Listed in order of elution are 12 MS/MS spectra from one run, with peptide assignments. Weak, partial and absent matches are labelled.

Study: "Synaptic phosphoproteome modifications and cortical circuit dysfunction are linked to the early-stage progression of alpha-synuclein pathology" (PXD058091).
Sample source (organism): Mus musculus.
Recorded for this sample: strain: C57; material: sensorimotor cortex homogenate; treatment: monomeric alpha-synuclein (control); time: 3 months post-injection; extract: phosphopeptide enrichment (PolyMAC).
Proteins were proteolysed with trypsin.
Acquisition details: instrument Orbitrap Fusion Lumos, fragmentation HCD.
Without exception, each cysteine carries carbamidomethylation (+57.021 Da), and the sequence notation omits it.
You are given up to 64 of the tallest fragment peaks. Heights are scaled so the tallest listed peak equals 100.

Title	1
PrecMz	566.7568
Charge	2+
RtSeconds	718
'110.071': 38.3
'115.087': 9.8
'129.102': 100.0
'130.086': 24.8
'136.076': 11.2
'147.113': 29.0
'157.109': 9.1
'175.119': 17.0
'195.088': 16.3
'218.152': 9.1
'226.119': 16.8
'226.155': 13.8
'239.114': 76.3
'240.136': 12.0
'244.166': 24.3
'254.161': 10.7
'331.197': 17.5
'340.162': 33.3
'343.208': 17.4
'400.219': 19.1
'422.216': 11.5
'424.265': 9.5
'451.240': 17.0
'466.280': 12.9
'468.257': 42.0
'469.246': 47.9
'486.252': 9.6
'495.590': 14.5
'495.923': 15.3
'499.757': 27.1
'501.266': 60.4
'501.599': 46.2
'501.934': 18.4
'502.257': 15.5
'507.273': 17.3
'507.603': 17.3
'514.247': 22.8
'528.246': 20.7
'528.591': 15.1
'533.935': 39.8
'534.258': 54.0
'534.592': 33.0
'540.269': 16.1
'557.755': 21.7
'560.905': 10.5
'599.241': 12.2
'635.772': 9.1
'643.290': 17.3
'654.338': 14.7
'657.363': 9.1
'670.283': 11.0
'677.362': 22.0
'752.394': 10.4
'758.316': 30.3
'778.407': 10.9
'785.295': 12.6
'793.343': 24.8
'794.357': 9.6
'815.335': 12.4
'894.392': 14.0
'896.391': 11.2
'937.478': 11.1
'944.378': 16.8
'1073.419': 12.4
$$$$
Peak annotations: 110.071 = imm(H), 129.102 = y1-H2O, 130.086 = y1-NH3, 147.113 = y1, 226.155 = y2-H2O, 239.114 = b2, 244.166 = y2, 331.197 = y3, 340.162 = b3, 557.755 = p-H2O++, 793.343 = y7, 894.392 = y8
First choice: THTPS(+79.97)PTSPK (0.80); alternatively THTPSPT(+79.97)SPK (0.15)
The site of the modification is ambiguous.

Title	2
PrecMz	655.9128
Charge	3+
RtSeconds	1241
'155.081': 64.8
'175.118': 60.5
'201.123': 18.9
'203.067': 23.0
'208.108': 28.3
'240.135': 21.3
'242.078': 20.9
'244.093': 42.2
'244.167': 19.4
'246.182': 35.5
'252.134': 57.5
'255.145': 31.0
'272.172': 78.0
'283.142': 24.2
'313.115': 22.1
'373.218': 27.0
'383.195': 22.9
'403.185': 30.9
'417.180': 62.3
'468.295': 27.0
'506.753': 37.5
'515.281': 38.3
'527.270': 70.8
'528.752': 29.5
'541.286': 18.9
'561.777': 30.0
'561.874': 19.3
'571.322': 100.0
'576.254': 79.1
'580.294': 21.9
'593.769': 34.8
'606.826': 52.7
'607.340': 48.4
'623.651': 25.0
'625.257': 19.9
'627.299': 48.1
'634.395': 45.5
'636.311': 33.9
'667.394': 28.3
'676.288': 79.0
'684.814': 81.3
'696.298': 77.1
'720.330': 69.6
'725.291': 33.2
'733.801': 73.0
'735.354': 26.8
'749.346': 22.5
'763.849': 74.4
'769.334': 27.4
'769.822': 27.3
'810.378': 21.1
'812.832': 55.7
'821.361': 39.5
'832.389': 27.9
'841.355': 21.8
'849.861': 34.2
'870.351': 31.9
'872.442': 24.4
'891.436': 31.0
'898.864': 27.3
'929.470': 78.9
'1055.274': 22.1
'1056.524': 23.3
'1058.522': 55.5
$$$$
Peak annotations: 175.118 = y1, 244.093 = b3, 255.145 = y2-NH3, 272.172 = y2, 313.115 = b4-H2O, 373.218 = y3, 527.270 = y9-H3PO4++, 571.322 = y5, 576.254 = y9++, 676.288 = y11-H3PO4++, 733.801 = y12-H3PO4++, 812.832 = y14-H3PO4++, 870.351 = y15-H3PO4++, 898.864 = y16-H3PO4++
First choice: AGDSADMS(+79.97)PCRS(+79.97)PTTPR (0.98)
Bond coverage: 6 of 16 | Stretches of unproven order: A1-D3, S4-S8, P9-S12, P13-T14

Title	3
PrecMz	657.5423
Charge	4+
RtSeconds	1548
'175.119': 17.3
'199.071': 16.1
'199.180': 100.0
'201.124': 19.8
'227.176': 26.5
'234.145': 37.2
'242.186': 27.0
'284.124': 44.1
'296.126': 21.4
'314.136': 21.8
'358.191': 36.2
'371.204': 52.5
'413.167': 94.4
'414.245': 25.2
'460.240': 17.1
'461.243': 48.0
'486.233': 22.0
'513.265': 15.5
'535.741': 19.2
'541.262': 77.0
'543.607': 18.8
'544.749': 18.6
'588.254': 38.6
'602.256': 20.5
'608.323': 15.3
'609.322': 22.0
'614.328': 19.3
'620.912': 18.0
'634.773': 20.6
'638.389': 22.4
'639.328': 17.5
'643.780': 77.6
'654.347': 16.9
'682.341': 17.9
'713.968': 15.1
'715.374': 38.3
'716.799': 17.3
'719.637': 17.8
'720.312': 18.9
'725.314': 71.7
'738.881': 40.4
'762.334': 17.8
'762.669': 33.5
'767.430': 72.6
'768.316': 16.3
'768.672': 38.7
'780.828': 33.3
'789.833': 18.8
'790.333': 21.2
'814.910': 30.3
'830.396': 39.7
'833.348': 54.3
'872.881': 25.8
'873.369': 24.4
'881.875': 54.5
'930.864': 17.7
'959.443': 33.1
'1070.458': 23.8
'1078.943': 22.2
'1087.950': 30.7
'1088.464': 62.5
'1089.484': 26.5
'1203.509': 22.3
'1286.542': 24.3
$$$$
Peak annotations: 199.180 = a2, 227.176 = b2, 234.145 = y2, 242.186 = internal LK, 284.124 = internal PGE, 296.126 = internal EPS-H2O, 314.136 = internal EPS, 358.191 = y6++, 371.204 = y3, 413.167 = internal PGEE, 486.233 = y4, 535.741 = y9-H2O++, 544.749 = y9++, 602.256 = y10++, 614.328 = y5, 620.912 = y15+++, 638.389 = b6, 643.780 = y11-H3PO4++, 715.374 = y6, 725.314 = y12-H3PO4++, 767.430 = b7, 789.833 = y13-H3PO4++, 790.333 = y13-H3PO4++ 13C, 830.396 = y7, 833.348 = y14-H3PO4++, 881.875 = y15-H3PO4++, 930.864 = y15++, 959.443 = y8, 1087.950 = y19-H3PO4++, 1203.509 = y10, 1286.542 = y11-H3PO4
First choice: LLKPGEEPSEYT(+79.97)DEEDTKDHSK (0.99)
Bond coverage: 12 of 21 | Stretches of unproven order: K3-E6, P8-T12, S21-K22

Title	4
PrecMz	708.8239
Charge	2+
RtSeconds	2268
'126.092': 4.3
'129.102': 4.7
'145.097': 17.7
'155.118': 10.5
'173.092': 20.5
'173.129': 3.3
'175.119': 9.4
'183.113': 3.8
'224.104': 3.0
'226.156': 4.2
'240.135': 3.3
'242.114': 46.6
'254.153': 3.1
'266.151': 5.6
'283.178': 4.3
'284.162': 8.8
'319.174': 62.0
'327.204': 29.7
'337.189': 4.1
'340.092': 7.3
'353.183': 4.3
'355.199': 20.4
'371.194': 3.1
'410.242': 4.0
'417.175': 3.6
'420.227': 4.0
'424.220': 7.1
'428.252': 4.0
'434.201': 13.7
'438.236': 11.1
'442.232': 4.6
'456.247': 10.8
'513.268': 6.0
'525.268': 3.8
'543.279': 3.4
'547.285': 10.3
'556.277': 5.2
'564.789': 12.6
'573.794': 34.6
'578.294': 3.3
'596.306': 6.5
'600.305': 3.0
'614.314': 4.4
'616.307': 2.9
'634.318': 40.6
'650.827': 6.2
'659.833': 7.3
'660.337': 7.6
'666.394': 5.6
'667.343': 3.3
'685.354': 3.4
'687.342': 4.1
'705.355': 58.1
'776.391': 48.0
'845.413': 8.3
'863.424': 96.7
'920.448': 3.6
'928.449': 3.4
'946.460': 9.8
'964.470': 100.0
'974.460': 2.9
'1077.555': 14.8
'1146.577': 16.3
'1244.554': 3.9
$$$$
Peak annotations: 145.097 = a2, 173.092 = b2, 175.119 = y1, 242.114 = b3-H3PO4, 319.174 = y3, 340.092 = b3, 353.183 = y7++, 355.199 = b4-H3PO4, 417.175 = y4-NH3, 434.201 = y4, 456.247 = b5-H3PO4, 543.279 = b6-H3PO4, 547.285 = y5, 573.794 = y12-H3PO4++, 614.314 = b7-H3PO4, 616.307 = y6-H2O, 634.318 = y6, 659.833 = p-H3PO4++, 660.337 = p-H3PO4++ 13C, 685.354 = b8-H3PO4, 687.342 = y7-H2O, 705.355 = y7, 776.391 = y8, 845.413 = y9-H2O, 863.424 = y9, 946.460 = y10-H2O, 964.470 = y10, 1077.555 = y11, 1146.577 = y12-H3PO4, 1244.554 = y12
First choice: TAS(+79.97)LTSAASIDGSR (0.99)
Bond coverage: 11 of 13 | Stretches of unproven order: T1-A2, G12-S13

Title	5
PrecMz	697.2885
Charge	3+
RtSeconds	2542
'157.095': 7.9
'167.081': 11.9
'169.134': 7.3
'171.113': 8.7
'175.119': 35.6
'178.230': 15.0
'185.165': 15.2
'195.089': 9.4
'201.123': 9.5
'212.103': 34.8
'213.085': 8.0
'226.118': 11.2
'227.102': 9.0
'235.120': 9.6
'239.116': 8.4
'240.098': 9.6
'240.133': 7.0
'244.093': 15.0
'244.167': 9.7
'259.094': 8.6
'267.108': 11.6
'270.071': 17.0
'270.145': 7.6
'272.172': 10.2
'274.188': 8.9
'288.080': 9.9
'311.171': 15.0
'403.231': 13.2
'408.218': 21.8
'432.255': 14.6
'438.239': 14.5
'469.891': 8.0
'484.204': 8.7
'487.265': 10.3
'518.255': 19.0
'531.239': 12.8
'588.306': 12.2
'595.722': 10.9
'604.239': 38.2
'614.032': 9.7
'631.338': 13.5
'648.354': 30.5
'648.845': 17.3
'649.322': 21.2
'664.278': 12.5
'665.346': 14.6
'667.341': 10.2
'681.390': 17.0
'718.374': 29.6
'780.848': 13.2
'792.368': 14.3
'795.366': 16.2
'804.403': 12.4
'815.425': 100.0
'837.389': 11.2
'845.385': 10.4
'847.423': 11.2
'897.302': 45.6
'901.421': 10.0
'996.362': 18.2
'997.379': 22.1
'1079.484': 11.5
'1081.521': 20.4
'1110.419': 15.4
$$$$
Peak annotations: 175.119 = y1, 195.089 = b2, 274.188 = y2, 403.231 = y3, 408.218 = y7++, 518.255 = y4, 631.338 = y5, 718.374 = y6, 795.366 = b8-H3PO4, 815.425 = y7
First choice: GHSETS(+79.97)TLS(+79.97)SQPSIDEVR (0.15); alternatively GHS(+79.97)ETSTLS(+79.97)SQPSIDEVR (0.15); alternatively GHSETSTLS(+79.97)S(+79.97)QPSIDEVR (0.10); alternatively GHSETST(+79.97)LS(+79.97)SQPSIDEVR (0.10)
The site of the modification is ambiguous.

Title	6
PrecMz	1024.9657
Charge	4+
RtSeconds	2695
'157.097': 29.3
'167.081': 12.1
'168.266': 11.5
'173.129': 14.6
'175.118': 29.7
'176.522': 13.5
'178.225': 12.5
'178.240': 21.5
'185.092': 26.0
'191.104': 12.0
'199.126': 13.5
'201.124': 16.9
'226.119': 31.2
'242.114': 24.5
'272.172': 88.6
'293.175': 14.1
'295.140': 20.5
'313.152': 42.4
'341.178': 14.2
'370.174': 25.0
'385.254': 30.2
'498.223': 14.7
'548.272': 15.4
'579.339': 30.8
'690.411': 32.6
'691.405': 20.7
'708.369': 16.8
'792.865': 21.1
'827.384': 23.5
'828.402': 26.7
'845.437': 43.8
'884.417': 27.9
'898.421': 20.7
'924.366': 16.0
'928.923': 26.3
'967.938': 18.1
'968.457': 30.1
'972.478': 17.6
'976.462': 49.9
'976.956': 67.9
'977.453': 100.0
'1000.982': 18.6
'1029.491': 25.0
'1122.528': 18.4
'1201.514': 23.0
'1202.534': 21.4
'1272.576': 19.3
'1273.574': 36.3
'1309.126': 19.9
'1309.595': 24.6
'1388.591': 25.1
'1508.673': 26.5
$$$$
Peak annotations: 157.097 = a2, 167.081 = b2-H2O, 175.118 = y1, 185.092 = b2, 226.119 = internal PGA, 242.114 = b3, 272.172 = y2, 295.140 = b4-H2O, 313.152 = b4, 370.174 = internal PSQG, 385.254 = y3, 579.339 = y5, 708.369 = y6, 827.384 = b9, 828.402 = y7-NH3, 845.437 = y7, 884.417 = y17-H3PO4++, 898.421 = b10, 976.462 = y19-H3PO4++, 976.956 = y19-H3PO4++ 13C, 977.453 = y19-H3PO4++ 13C2, 1029.491 = y9-H3PO4, 1201.514 = y11-H3PO4, 1272.576 = y12-H3PO4
First choice: SPGASGQLEASSPSQGSVEYKPSPSPVDAGDS(+79.97)DHEGHIPR (0.60); alternatively SPGASGQLEASSPSQGSVEYKPSPS(+79.97)PVDAGDSDHEGHIPR (0.20); alternatively SPGASGQLEASSPSQGSVEYKPS(+79.97)PSPVDAGDSDHEGHIPR (0.10)
The site of the modification is ambiguous.

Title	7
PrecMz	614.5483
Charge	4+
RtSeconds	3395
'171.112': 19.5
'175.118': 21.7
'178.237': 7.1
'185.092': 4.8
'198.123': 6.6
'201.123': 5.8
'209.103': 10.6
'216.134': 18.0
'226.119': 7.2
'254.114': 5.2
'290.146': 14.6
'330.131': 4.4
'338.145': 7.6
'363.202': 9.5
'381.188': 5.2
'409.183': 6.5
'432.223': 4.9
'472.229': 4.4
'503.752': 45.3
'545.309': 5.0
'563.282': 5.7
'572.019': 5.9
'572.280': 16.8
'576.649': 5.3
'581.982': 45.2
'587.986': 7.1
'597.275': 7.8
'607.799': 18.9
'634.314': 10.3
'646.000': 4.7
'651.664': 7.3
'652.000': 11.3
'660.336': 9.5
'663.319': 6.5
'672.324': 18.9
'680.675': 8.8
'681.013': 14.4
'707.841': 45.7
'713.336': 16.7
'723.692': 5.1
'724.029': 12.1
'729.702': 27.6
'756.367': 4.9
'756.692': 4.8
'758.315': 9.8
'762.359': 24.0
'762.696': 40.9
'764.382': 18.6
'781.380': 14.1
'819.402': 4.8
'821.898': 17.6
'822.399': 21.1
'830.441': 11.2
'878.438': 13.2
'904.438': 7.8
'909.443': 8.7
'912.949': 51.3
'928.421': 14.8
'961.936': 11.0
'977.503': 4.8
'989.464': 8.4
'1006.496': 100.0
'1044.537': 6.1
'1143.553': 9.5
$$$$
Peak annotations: 171.112 = b2, 175.118 = y1, 198.123 = internal PQ-CO, 209.103 = internal AH, 216.134 = internal SK, 226.119 = internal PQ, 290.146 = y2, 338.145 = internal EAH, 363.202 = internal FSK, 409.183 = internal KS(+79.97)L, 472.229 = y12+++, 503.752 = y8++, 572.019 = y19++++, 572.280 = y9++, 607.799 = y10++, 634.314 = y5, 663.319 = y11-H2O++, 672.324 = y11++, 707.841 = y12++, 713.336 = y18+++, 762.359 = y19+++, 762.696 = y19+++ 13C, 764.382 = y13++, 781.380 = y6, 821.898 = y14++, 822.399 = y14++ 13C, 830.441 = b8-H3PO4, 878.438 = y15++, 909.443 = y7, 912.949 = y16-H3PO4++, 928.421 = b8, 961.936 = y16++, 989.464 = y8-NH3, 1006.496 = y8, 1143.553 = y9
First choice: AVFSKS(+79.97)LDIAEAHPQFSKEDR (0.90); alternatively AVFS(+79.97)KSLDIAEAHPQFSKEDR (0.05)
The site of the modification is ambiguous.
Bond coverage: 16 of 20 | Stretches of unproven order: A1-V2, S4-K5, S17-E19

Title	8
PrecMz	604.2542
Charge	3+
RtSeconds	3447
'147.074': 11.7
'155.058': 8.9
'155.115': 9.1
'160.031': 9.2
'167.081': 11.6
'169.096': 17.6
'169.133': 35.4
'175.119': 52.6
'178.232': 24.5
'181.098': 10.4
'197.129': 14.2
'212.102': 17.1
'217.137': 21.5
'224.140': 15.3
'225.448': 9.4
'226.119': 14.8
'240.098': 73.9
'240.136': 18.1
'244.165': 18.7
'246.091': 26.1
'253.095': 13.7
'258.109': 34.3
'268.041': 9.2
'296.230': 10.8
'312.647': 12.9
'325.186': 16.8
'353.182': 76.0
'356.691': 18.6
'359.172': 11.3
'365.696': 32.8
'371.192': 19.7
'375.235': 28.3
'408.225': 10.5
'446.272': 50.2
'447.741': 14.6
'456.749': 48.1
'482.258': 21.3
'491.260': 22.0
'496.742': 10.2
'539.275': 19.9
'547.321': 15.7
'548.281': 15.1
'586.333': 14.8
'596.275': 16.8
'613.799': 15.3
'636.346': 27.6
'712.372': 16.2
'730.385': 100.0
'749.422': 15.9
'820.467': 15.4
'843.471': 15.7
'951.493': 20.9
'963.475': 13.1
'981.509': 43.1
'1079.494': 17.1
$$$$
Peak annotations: 175.119 = y1, 240.098 = b2-H2O, 246.091 = internal MN, 258.109 = b2, 353.182 = b3-H2O, 365.696 = y8-H3PO4++, 371.192 = b3, 375.235 = y3, 446.272 = y4, 547.321 = y5, 586.333 = y6-H2O, 730.385 = y8-H3PO4, 843.471 = y9-H3PO4
First choice: EQLMNSS(+79.97)LGS(+79.97)GTASLR (0.50); alternatively EQLMNS(+79.97)SLGS(+79.97)GTASLR (0.45)
The site of the modification is ambiguous.

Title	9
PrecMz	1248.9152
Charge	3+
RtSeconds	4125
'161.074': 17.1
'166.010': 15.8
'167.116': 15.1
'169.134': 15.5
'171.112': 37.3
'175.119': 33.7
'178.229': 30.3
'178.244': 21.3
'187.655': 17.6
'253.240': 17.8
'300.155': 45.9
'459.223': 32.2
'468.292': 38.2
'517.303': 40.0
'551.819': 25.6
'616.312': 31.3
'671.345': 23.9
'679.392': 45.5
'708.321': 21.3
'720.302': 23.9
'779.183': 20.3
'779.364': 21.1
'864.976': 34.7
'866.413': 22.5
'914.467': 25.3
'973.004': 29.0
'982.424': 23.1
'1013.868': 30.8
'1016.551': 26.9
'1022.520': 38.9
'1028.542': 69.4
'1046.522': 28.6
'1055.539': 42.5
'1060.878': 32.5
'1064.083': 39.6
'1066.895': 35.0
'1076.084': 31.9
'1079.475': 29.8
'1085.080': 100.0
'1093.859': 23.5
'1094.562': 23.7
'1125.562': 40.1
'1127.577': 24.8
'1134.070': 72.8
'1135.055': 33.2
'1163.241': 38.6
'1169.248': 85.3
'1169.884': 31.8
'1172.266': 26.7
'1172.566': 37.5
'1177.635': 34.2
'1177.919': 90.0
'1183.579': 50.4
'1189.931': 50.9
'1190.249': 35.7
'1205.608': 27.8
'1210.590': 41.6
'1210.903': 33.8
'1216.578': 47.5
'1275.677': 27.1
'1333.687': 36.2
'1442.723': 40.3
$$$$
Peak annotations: 161.074 = a2, 175.119 = y1, 459.223 = internal PVFD, 468.292 = y4, 517.303 = y9++, 551.819 = y10-H3PO4++, 679.392 = y6, 720.302 = b7, 864.976 = y17-H3PO4++, 1016.551 = y9-NH3, 1085.080 = y22-H3PO4++, 1125.562 = y22-NH3++, 1134.070 = y22++, 1183.579 = y10-NH3
First choice: GMYDGPVFDLTTT(+79.97)PKGGTPAGSTRGS(+79.97)PTRPNPPVR (0.25); alternatively GMYDGPVFDLT(+79.97)TTPKGGTPAGSTRGS(+79.97)PTRPNPPVR (0.05); alternatively GMYDGPVFDLTTT(+79.97)PKGGTPAGS(+79.97)TRGSPTRPNPPVR (0.05)
The site of the modification is ambiguous.

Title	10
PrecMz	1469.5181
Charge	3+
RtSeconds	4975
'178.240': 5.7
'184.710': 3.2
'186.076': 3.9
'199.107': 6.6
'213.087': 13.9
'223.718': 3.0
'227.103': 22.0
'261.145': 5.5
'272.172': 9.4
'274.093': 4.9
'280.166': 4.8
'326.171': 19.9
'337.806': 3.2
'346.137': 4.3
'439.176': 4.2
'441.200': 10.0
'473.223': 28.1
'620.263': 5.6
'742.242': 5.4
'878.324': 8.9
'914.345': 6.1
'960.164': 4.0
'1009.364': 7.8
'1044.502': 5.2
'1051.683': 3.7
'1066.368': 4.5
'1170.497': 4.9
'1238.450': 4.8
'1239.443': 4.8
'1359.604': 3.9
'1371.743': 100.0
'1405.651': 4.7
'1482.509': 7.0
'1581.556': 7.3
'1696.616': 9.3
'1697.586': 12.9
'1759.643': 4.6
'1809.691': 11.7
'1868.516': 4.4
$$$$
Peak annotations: 261.145 = y2, 326.171 = internal DLP, 346.137 = b3-H2O, 441.200 = internal PEVD, 473.223 = y4, 620.263 = y5, 878.324 = b7, 1009.364 = b8, 1066.368 = b9, 1238.450 = b11, 1239.443 = b11 13C, 1482.509 = b13, 1581.556 = b14, 1696.616 = b15, 1809.691 = b16
First choice: FSEMMDHMGGDEDVDLPEVDGADDDS(+79.97)QDS(+79.97)DDEKM(+15.99)PDLE (0.90)
Bond coverage: 11 of 37 | Stretches of unproven order: F1-H7, G10-D11, E12-D13, P17-K33, P35-D36, L37-E38

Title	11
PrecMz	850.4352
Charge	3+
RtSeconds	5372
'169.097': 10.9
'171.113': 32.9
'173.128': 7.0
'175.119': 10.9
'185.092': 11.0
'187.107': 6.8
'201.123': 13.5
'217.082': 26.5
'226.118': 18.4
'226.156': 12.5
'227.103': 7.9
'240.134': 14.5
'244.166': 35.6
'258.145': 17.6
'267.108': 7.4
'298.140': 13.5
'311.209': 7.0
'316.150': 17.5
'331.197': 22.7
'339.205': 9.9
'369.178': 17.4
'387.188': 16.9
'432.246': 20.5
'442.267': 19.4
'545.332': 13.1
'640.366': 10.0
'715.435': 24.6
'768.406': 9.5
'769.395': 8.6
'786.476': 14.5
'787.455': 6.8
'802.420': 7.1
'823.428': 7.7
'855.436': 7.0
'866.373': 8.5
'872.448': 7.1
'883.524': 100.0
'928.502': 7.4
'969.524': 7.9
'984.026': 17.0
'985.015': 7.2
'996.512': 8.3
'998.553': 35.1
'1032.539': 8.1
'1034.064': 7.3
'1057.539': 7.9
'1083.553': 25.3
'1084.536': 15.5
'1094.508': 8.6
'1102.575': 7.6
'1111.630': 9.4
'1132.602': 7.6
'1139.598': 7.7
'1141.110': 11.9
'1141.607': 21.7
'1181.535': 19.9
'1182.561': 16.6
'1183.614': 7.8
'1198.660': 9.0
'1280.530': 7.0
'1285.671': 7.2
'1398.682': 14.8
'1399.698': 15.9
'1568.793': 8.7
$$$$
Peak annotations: 169.097 = internal PA, 171.113 = b2, 173.128 = internal SI-CO, 185.092 = internal SP, 187.107 = internal VS, 201.123 = internal SI, 217.082 = internal SE, 226.118 = internal PAG, 226.156 = y2-H2O, 240.134 = b3-H2O, 244.166 = y2, 258.145 = b3, 298.140 = internal VSE-H2O, 316.150 = internal VSE, 331.197 = y3, 339.205 = internal PAGL, 369.178 = b4-H2O, 387.188 = b4, 432.246 = y4, 442.267 = y9++, 545.332 = y5, 715.435 = y7, 786.476 = y8, 883.524 = y9, 998.553 = y10, 1111.630 = y11, 1141.110 = y22-H3PO4++, 1141.607 = y22-H3PO4++ 13C, 1198.660 = y12, 1568.793 = b15-H3PO4
First choice: AVSEVSINRS(+79.97)LDSLDPAGLLTSPK (0.50); alternatively AVSEVS(+79.97)INRSLDSLDPAGLLTSPK (0.40); alternatively AVSEVSINRSLDS(+79.97)LDPAGLLTSPK (0.05)
The site of the modification is ambiguous.

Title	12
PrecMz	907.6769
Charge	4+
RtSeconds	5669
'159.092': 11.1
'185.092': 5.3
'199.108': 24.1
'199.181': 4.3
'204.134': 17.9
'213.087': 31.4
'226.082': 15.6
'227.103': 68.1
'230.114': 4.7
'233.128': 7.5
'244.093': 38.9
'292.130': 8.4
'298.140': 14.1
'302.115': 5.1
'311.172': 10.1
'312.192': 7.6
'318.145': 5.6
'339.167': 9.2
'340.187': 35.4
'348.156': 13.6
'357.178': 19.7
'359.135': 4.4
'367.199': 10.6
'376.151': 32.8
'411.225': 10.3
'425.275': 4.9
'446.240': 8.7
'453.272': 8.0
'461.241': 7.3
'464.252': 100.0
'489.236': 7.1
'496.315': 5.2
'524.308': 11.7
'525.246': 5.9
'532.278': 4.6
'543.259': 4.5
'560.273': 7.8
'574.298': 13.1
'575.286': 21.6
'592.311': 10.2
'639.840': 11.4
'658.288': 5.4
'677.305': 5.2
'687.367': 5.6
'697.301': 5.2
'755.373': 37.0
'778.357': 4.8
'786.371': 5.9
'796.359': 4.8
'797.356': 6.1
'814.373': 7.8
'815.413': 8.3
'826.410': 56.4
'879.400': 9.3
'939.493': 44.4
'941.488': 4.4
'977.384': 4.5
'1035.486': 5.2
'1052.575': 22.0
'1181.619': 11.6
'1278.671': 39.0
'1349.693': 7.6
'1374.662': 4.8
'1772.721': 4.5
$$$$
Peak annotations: 159.092 = imm(W), 185.092 = internal PD-CO, 199.108 = internal PE-CO, 204.134 = y2, 213.087 = internal PD, 226.082 = b2-H2O, 227.103 = internal PE, 244.093 = b2, 292.130 = internal YQ, 298.140 = internal APE, 302.115 = internal WD, 318.145 = internal PYG, 339.167 = b3-H2O, 340.187 = internal PEI, 357.178 = b3, 359.135 = internal WDG, 367.199 = y3, 376.151 = internal PDY, 411.225 = internal IAPE, 446.240 = y4-H2O, 453.272 = internal PEII, 464.252 = y4, 489.236 = internal PDYI, 524.308 = internal PEIIA, 525.246 = b4-H2O, 543.259 = b4, 560.273 = internal PDYIA, 575.286 = y5-NH3, 592.311 = y5, 639.840 = y11++, 658.288 = b5, 687.367 = internal PEIIAY, 697.301 = b6-H2O, 755.373 = y6, 796.359 = b7-H2O, 797.356 = b7-NH3, 814.373 = b7, 826.410 = y7, 939.493 = y8, 1052.575 = y9, 1181.619 = y10, 1278.671 = y11, 1374.662 = b12-H2O, 1772.721 = b15-H2O
First choice: ENIWDGVTTKTFCGT(+79.97)PDYIAPEIIAYQPYGK (0.75); alternatively ENIWDGVTTKTFCGTPDY(+79.97)IAPEIIAYQPYGK (0.05); alternatively ENIWDGVTTKT(+79.97)FCGTPDYIAPEIIAYQPYGK (0.05); alternatively ENIWDGVTT(+79.97)KTFCGTPDYIAPEIIAYQPYGK (0.05)
The site of the modification is ambiguous.